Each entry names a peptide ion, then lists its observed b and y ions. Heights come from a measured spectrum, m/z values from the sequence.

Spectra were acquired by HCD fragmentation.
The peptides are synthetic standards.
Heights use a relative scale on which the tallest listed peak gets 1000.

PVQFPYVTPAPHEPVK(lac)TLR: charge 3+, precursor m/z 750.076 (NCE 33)
175.1190; 320 "y1" | 197.1284; 530 "b2" | 325.1870; 1000 "b3" |
389.2507; 44 "y3" | 472.2554; 191 "b4" | 526.2984; 88 "y8++" |
574.8248; 418 "y9++" | 658.8697; 323 "y11++" | 709.3936; 343 "y12++" |
732.3695; 96 "b13++" | 732.3715; 96 "b6" | 758.9277; 103 "y13++" |
785.4880; 688 "y6" | 831.4399; 77 "b7" | 840.4594; 101 "y14++" |
888.9858; 668 "y15++" | 914.5306; 305 "y7" | 962.5200; 124 "y16++" |
1029.5404; 73 "b9" | 1100.5775; 63 "b10" | 1148.6422; 707 "y9" |
1219.6793; 122 "y10" | 1316.7321; 942 "y11" | 1417.7798; 282 "y12" |
1516.8481; 102 "y13"

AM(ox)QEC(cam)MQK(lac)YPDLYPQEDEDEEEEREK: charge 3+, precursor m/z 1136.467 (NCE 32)
147.1128; 28 "y1" | 219.0798; 53 "b2" | 345.6745; 30 "y5++" |
347.1384; 46 "b3" | 410.1958; 48 "y6++" | 432.2565; 20 "y3" |
476.1810; 63 "b4" | 532.2305; 33 "y8++" | 561.2991; 68 "y4" |
629.7487; 15 "b9++" | 654.2653; 108 "y10++" | 690.3417; 78 "y5" |
718.7866; 123 "y11++" | 735.7885; 34 "b11++" | 782.8159; 104 "y12++" |
831.3423; 1000 "y13++" | 912.8740; 92 "y14++" | 948.4269; 174 "y7" |
969.4160; 76 "y15++" | 1026.9294; 51 "y16++" | 1063.4539; 42 "y8" |
1075.4558; 601 "y17++" | 1156.9875; 285 "y18++" | 1192.4965; 26 "y9" |
1307.5233; 12 "y10" | 1355.5428; 19 "b10" | 1386.5951; 90 "y21++" |
1436.5659; 74 "y11" | 1661.6772; 159 "y13" | 1824.7406; 27 "y14"

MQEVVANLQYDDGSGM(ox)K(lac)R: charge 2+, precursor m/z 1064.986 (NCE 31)
175.1190; 166 "y1" | 260.1064; 751 "b2" | 375.2350; 74 "y2" |
389.1489; 1000 "b3" | 488.2173; 745 "b4" | 522.2704; 63 "y3" |
579.2919; 93 "y4" | 587.2858; 174 "b5" | 658.3229; 151 "b6" |
666.3239; 77 "y5" | 679.3063; 45 "y11++" | 723.3454; 254 "y6" |
736.3278; 9 "y12++" | 772.3658; 72 "b7" | 821.3805; 24 "y14++" |
838.3723; 134 "y7" | 885.4499; 138 "b8" | 953.3993; 175 "y8" |
1013.5084; 17 "b9" | 1116.4626; 362 "y9" | 1176.5718; 16 "b10" |
1244.5212; 311 "y10" | 1291.5988; 13 "b11" | 1357.6052; 204 "y11" |
1463.6471; 10 "b13" | 1471.6482; 349 "y12" | 1542.6853; 423 "y13" |
1550.6792; 8 "b14" | 1607.7006; 9 "b15" | 1641.7537; 134 "y14" |
1740.8221; 7 "y15" | 1869.8647; 16 "y16"

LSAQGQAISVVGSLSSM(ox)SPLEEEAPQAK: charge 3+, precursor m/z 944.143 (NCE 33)
147.1128; 172 "y1" | 201.1234; 173 "b2" | 218.1499; 110 "y2" |
346.2085; 42 "y3" | 400.2191; 85 "b4" | 443.2613; 1000 "y4" |
514.2984; 323 "y5" | 556.2852; 96 "y10++" | 585.2991; 80 "b6" |
643.3409; 173 "y6" | 656.3362; 192 "b7" | 769.4203; 138 "b8" |
772.3835; 261 "y7" | 856.4523; 62 "b9" | 901.4261; 284 "y8" |
955.5208; 107 "b10" | 1014.5102; 107 "y9" | 1054.5891; 55 "b11" |
1111.5630; 813 "y10" | 1198.5950; 404 "y11" | 1345.6304; 83 "y12" |
1432.6625; 126 "y13" | 1519.6945; 136 "y14"

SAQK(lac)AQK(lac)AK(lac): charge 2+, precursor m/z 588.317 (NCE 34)
159.0764; 160 "b2" | 219.1339; 1000 "y1" | 244.1292; 5 "b4++" |
287.1350; 156 "b3" | 290.1711; 761 "y2" | 443.7351; 50 "b7++" |
487.2511; 306 "b4" | 490.2871; 322 "y3" | 558.2882; 227 "b5" |
686.3468; 137 "b6" | 689.3828; 29 "y5" | 886.4629; 100 "b7" |
889.4989; 13 "y6" | 957.5000; 48 "b8"

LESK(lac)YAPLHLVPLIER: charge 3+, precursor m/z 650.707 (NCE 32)
175.1190; 402 "y1" | 243.1339; 676 "b2" | 314.1949; 55 "y5++" |
330.1660; 52 "b3" | 417.2456; 64 "y3" | 488.8005; 507 "y8++" |
530.2820; 18 "b4" | 556.2928; 282 "b9++" | 593.8690; 1000 "y10++" |
627.3824; 794 "y5" | 629.3875; 243 "y11++" | 710.9192; 771 "y12++" |
726.4509; 549 "y6" | 764.3825; 36 "b6" | 810.9772; 73 "y13++" |
839.5349; 345 "y7" | 854.4932; 679 "y14++" | 976.5938; 272 "y8" |
1089.6779; 112 "y9" | 1186.7307; 382 "y10" | 1257.7678; 90 "y11" |
1323.7307; 46 "b11"

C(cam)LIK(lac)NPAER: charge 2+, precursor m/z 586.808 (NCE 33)
175.1190; 168 "y1" | 304.1616; 38 "y2" | 375.1987; 25 "y3" |
393.7089; 24 "y6++" | 450.2509; 65 "y7++" | 472.2514; 431 "y4" |
586.2944; 585 "y5" | 786.4105; 1000 "y6" | 899.4945; 965 "y7" |
1012.5786; 59 "y8"

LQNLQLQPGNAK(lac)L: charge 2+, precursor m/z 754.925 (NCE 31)
132.1019; 29 "y1" | 242.1499; 364 "b2" | 332.2180; 308 "y2" |
356.1928; 415 "b3" | 403.2551; 41 "y3" | 469.2769; 254 "b4" |
517.2980; 10 "y4" | 574.3195; 13 "y5" | 597.3355; 200 "b5" |
671.3723; 1000 "y6" | 710.4196; 172 "b6" | 799.4308; 38 "y7" |
838.4781; 120 "b7" | 912.5149; 7 "y8" | 935.5309; 9 "b8" |
1040.5735; 6 "y9" | 1106.5953; 8 "b10" | 1177.6324; 21 "b11"

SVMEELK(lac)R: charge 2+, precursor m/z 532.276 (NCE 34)
175.1190; 243 "y1" | 187.1077; 328 "b2" | 318.1482; 18 "b3" |
375.2350; 88 "y2" | 439.2260; 28 "y6++" | 488.3191; 154 "y3" |
617.3617; 407 "y4" | 746.4043; 583 "y5" | 877.4448; 1000 "y6"

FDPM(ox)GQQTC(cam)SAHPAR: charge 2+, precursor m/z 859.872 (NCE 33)
175.1190; 265 "y1" | 343.2088; 1000 "y3" | 480.2677; 198 "y4" |
638.3369; 165 "y6" | 1212.5538; 106 "y11"

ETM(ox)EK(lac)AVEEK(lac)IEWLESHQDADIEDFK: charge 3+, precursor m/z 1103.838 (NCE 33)
147.1128; 591 "y1" | 294.1812; 1000 "y2" | 409.2082; 444 "y3" |
538.2507; 323 "y4" | 651.3348; 686 "y5" | 652.7913; 244 "y11++" |
773.8546; 249 "y13++" | 952.4258; 341 "y8" | 1217.5433; 742 "y10" |
1266.5924; 367 "y20++" | 1304.5753; 562 "y11" | 1433.6179; 506 "y12" |
1546.7020; 275 "y13" | 1732.7812; 499 "y14"

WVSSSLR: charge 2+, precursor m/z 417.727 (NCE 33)
175.1190; 327 "y1" | 286.1550; 51 "b2" | 288.2030; 57 "y2" |
375.2350; 84 "y3" | 462.2671; 125 "y4" | 549.2991; 1000 "y5" |
648.3675; 448 "y6"

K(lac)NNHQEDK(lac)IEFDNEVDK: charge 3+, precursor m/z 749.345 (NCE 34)
147.1128; 256 "y1" | 262.1397; 347 "y2" | 315.1663; 66 "b2" |
347.6670; 42 "b5++" | 361.2082; 211 "y3" | 469.7018; 49 "b7++" |
490.2508; 106 "y4" | 566.2681; 166 "b4" | 569.7598; 375 "b8++" |
604.2937; 374 "y5" | 694.3267; 206 "b5" | 719.3206; 356 "y6" |
764.3574; 55 "b11++" | 823.3693; 238 "b6" | 866.3890; 761 "y7" |
938.3962; 872 "b7" | 995.4316; 1000 "y8" | 1023.4560; 176 "y16++" |
1108.5157; 256 "y9" | 1138.5123; 721 "b8" | 1251.5964; 120 "b9"